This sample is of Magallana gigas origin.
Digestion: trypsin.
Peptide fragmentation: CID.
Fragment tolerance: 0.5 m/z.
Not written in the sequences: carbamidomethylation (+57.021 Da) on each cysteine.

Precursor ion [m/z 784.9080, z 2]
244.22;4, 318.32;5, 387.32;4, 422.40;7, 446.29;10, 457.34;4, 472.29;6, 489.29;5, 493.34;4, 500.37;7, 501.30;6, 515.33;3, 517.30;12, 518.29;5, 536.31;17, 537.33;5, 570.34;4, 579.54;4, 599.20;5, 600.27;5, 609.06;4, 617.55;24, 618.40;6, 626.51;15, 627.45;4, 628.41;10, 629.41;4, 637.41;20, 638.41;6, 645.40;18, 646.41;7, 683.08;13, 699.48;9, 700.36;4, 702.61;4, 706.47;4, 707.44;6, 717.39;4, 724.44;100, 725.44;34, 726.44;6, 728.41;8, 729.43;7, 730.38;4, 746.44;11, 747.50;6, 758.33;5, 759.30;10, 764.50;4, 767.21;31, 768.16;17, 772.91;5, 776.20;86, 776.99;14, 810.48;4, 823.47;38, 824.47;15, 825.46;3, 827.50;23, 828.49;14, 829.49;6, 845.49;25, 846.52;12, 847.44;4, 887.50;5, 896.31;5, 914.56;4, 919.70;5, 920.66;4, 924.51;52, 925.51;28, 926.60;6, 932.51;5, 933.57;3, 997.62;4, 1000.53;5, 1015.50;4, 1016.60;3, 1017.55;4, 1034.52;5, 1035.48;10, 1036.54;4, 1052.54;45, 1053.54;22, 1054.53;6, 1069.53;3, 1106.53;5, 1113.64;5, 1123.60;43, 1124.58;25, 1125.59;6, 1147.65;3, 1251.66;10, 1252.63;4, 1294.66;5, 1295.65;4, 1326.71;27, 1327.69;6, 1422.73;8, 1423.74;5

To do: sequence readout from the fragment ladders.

Precursor m/z 784.9080 at 2+ works out to 1567.801 Da neutral mass.

y ladder (C-terminus first), start = water + proton (19.018):
y 422.40: +403.38 = a gap, left open
y 536.31: +113.91 = N
y 637.41: +101.10 = T
y 724.44: +87.03 = S
y 823.47: +99.03 = V
y 924.51: +101.04 = T
y 1052.54: +128.03 = K/Q
y 1123.60: +71.06 = A
y 1251.66: +128.06 = K/Q
Subtract the last y ion from the whole peptide (MH+): 317.15 = a gap, perhaps M + W

b series, read from the N-terminus, beginning at a proton (1.007):
b 318.32: +317.31 = a gap, perhaps M + W
b 446.29: +127.97 = K/Q
b 517.30: +71.01 = A
b 645.40: +128.10 = K/Q
b 746.44: +101.04 = T
b 845.49: +99.05 = V
b 932.51: +87.02 = S
b 1147.65: +215.14 = a gap, perhaps K/Q + S, or N + T
b 1294.66: +147.01 = F
b 1422.73: +128.07 = K/Q
From the last b ion to the whole peptide (MH+, less water): 128.07 = K/Q

So far the sequence reads [gap 317.31](K/Q)A(K/Q)TVSTNF(K/Q)(K/Q), with masses in place of the unread parts.

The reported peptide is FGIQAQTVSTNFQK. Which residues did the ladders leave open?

- FGI: calculated 317.174, observed 317.31
Total: 1567.799 Da calculated, 1567.801 Da from the precursor.

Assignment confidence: 0.99
Annotation: 724.44 [y6], 776.20 [prec-H2O(2+)], 924.51 [y8], 1052.54 [y9], 1123.60 [y10], 823.47 [y7], 725.44 [y6+i], 925.51 [y8+i], 1124.58 [y10+i], 845.49 [b8], 827.50 [b8-H2O], 1053.54 [y9+i], 637.41 [y5], 645.40 [b6], 536.31 [y4], 626.51 [y11(2+)], 824.47 [y7+i], 683.08 [y12(2+)], 846.52 [b8+i], 517.30 [b5], 746.44 [b7], 628.41 [b6-NH3], 1035.48 [y9-NH3], 1251.66 [y11], 446.29 [b4], 1422.73 [b13], 728.41 [b7-H2O], 422.40 [y3], 500.37 [b5-NH3], 646.41 [b6+i], 707.44 [y6-NH3], 638.41 [y5+i], 747.50 [b7+i], 1034.52 [y9-H2O], 932.51 [b9], 489.29 [a5], 537.33 [y4+i], 1294.66 [b12], 1423.74 [b13+i], 318.32 [b3], 1252.63 [y11+i], 914.56 [b9-H2O], 629.41 [b6-NH3+i], 1015.50 [b10-H2O], 1295.65 [b12+i], 706.47 [y6-H2O], 1036.54 [y9-NH3+i], 933.57 [b9+i], 1147.65 [b11]